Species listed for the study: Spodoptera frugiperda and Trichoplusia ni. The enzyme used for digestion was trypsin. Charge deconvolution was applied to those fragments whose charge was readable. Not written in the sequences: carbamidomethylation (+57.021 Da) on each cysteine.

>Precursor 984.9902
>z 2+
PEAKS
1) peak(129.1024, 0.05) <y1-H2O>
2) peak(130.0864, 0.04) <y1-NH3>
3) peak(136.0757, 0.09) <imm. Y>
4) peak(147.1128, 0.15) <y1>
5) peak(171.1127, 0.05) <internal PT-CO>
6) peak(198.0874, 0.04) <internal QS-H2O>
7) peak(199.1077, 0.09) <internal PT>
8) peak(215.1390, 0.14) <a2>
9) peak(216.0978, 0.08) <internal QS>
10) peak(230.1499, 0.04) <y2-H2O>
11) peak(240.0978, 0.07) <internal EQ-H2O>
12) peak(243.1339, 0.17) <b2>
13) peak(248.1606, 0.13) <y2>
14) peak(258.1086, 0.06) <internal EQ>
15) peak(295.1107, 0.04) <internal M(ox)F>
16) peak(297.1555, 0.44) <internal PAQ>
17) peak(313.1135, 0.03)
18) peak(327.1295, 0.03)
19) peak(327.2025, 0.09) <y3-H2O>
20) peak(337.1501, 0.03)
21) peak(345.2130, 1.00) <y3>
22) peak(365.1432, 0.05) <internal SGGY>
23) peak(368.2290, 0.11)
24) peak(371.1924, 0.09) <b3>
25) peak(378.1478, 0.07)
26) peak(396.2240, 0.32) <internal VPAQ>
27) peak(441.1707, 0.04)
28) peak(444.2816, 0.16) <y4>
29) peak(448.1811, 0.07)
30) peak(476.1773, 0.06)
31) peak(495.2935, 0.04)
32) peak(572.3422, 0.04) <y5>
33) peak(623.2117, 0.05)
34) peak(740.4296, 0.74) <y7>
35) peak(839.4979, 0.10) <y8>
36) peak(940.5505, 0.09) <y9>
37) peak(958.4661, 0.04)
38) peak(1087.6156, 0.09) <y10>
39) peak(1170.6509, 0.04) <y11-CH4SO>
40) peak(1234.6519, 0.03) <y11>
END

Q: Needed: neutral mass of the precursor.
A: 1967.966 Da, the result of (m/z minus 1.00728) times 2.

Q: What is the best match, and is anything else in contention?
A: IEQSGGYM(ox)FTVPAQVPTK
Estimated confidence: 99%

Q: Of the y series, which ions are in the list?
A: y1, y2, y3, y4, y5, y7, y8, y9, y10 and y11.

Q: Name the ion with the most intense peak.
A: At m/z 345.2130 the ion is y3, which denotes the last 3 residues (PTK), charge 1+.

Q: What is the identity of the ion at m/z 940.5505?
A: The peak at m/z 940.5505 is y9: the last 9 residues (TVPAQVPTK), charge 1+.